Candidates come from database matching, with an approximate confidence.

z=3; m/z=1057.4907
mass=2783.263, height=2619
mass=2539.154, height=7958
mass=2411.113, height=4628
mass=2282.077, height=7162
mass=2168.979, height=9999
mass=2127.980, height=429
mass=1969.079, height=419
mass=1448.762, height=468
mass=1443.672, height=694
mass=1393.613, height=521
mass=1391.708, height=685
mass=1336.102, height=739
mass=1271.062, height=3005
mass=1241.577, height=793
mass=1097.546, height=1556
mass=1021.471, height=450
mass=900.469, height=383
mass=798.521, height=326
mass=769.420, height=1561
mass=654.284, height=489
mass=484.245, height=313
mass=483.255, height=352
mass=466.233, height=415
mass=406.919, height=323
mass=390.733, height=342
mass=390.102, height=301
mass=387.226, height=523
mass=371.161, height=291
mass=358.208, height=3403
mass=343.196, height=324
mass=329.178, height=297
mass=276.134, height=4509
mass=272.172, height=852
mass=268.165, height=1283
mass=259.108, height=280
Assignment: ATITNMGAEIGATC[+57.0215]SVFAYDERMETYLR (prob. 90%)
Modifications: carbamidomethylation on C14
Formula: C135H212N36O46S3
Share of listed intensity explained: 59%
Backbone bonds with an ion: 7 of 27
Protein: Aconitate hydratase (aco, A0A060HP07)
Position in protein: 257-284
Species: Nitrososphaera viennensis
Precursor neutral mass: 3169.450 Da
Assigned peaks: 268.165 [b3-H2O]; 343.196 [internal IGAT]; 387.226 [b4]; 483.255 [b5-H2O]; 484.245 [b5-NH3]; 1097.546 [y8]; 1241.577 [y21^2]; 2168.979 [y18]; 2282.077 [y19]; 2411.113 [y20]; 2539.154 [y22]

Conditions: The sample was taken from Nitrososphaera viennensis EN76. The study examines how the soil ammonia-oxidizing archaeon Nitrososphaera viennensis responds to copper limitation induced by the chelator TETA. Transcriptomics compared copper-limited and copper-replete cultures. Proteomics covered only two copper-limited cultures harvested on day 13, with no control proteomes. Experimental condition: strain: EN76; material: cells; treatment: copper limitation (TETA chelator); time: 13 days; extract: TRIzol protein extract. The enzyme used for digestion was trypsin. Instrument of acquisition: Q Exactive Plus. Processing: isotope clusters collapsed and converted to charge 1; other peaks left as measured.